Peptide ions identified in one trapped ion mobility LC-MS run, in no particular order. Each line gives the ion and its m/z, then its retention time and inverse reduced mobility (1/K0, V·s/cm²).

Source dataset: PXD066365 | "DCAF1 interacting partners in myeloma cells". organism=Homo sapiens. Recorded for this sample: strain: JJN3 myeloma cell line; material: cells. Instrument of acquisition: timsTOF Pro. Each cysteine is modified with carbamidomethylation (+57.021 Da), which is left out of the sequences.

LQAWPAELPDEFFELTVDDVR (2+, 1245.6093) RT 115.8 min; 1/K0 = 1.288
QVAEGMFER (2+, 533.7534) RT 50.3 min; 1/K0 = 0.841
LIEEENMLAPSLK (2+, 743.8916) RT 80.2 min; 1/K0 = 0.997
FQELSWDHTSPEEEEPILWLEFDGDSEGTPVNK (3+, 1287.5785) RT 108.6 min; 1/K0 = 1.162
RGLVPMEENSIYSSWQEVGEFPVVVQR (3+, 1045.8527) RT 105.0 min; 1/K0 = 1.029
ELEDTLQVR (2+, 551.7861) RT 56.9 min; 1/K0 = 0.856
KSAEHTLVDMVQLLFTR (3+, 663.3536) RT 108.3 min; 1/K0 = 0.865
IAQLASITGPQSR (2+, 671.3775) RT 59.6 min; 1/K0 = 0.936
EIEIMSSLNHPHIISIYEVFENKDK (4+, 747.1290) RT 99.4 min; 1/K0 = 0.988
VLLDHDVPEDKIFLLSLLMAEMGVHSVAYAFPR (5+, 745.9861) RT 118.2 min; 1/K0 = 0.978
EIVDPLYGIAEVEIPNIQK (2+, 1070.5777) RT 108.6 min; 1/K0 = 1.176
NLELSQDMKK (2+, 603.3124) RT 40.0 min; 1/K0 = 0.923
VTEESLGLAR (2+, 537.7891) RT 45.8 min; 1/K0 = 0.854
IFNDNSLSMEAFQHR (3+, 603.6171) RT 78.0 min; 1/K0 = 0.867
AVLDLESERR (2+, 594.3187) RT 45.5 min; 1/K0 = 0.911
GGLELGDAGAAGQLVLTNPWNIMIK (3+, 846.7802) RT 112.2 min; 1/K0 = 1.100